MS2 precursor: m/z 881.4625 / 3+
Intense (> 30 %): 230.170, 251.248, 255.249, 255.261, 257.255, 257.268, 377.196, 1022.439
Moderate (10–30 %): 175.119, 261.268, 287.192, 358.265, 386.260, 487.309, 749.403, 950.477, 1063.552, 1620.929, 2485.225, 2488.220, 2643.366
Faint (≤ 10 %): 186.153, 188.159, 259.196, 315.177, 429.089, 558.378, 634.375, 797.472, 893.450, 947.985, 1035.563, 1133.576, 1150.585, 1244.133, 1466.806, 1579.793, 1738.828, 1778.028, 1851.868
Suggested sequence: [TMT6plex]-GVTFDSGGISLK[TMT6plex]PSQSMDAMR
Certainty: 99%
Alternatives: n/a
PTMs: a TMT 6/10/11-plex tag on the N-terminus and a TMT 6/10/11-plex tag on K12; Monoisotopic mass: 2641.3610 Da; Precursor mass error: +1.8 ppm; Bond coverage: 12 of 20; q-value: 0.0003; Source protein: Cytosol aminopeptidase (A0A3Q2CQQ2); Position in protein: 280-300; Taxon: Cyprinodon variegatus; Precursor neutral mass: 2641.366 Da; Order taken from the database: S6-G7, L11-K12, P13-D18, A19-M20
Fragment ions:
| m/z | ion |
|---|---|
| 175.119 | y1 |
| 230.170 | intact tag |
| 259.196 | a1 |
| 287.192 | b1 |
| 358.265 | a2 |
| 377.196 | y3 |
| 386.260 | b2 |
| 487.309 | b3 |
| 558.378 | internal-SLK[TMT6plex] |
| 634.375 | b4 |
| 749.403 | b5 |
| 893.450 | b7 |
| 950.477 | b8 |
| 1022.439 | y9 |
| 1035.563 | a9 |
| 1063.552 | b9 |
| 1133.576 | b18(2+) |
| 1150.585 | b10 |
| 1579.793 | y12 |
| 1620.929 | b12 |

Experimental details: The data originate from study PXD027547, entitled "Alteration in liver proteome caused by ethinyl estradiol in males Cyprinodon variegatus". The sample is from Cyprinodon variegatus. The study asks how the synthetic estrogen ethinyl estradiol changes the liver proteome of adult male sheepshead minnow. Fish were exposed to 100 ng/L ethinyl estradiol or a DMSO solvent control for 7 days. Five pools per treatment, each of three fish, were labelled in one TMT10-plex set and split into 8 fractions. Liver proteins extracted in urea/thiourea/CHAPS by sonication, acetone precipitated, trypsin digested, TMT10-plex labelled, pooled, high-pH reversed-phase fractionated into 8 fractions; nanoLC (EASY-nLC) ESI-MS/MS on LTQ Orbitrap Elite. Sample conditions: run type: fraction series; material: liver; sex: male; TMT mix: 5 ethinyl estradiol 100 ng/L pools and 5 solvent control (DMSO) pools; time: 7 days exposure. The digest was prepared with trypsin. Which instrument? LTQ Orbitrap Elite.